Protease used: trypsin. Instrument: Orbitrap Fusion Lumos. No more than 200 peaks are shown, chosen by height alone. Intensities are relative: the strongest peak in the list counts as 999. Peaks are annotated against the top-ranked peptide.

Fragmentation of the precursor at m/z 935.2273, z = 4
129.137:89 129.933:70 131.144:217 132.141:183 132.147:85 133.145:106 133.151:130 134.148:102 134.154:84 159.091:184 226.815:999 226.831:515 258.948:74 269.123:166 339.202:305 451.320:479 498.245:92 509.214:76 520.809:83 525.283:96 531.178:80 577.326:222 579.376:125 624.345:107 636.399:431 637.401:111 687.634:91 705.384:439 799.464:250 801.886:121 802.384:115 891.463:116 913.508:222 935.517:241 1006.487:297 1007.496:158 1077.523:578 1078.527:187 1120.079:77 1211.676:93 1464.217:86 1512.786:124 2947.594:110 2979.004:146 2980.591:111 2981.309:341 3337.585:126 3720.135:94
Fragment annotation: 451.320 (y1), 579.376 (y2), 636.399 (y3), 799.464 (y4), 913.508 (y5), 1211.676 (y8), 1512.786 (y11), 577.326 (b3), 705.384 (b4), 891.463 (b5), 1006.487 (b6), 1077.523 (b7), 269.123 (int PNG), 339.202 (int PLQ), 525.283 (int PLQW), 624.345 (int PLQWV), 159.091 (Imm-W), 129.137 (tag reporter), 131.144 (tag reporter), 132.141 (tag reporter), 132.147 (tag reporter), 133.145 (tag reporter), 133.151 (tag reporter), 134.148 (tag reporter), 134.154 (tag reporter), 637.401 (y3 isotope), 1007.496 (b6 isotope), 1078.527 (b7 isotope)
Call: [TMTpro]-SGQQWDAPNGWAPLQWVATEGLQNYGQK[TMTpro]
Reliability: 90%
Calculated monoisotopic mass: 3736.8883 Da | Error: -2.2 ppm | Matched intensity: 61%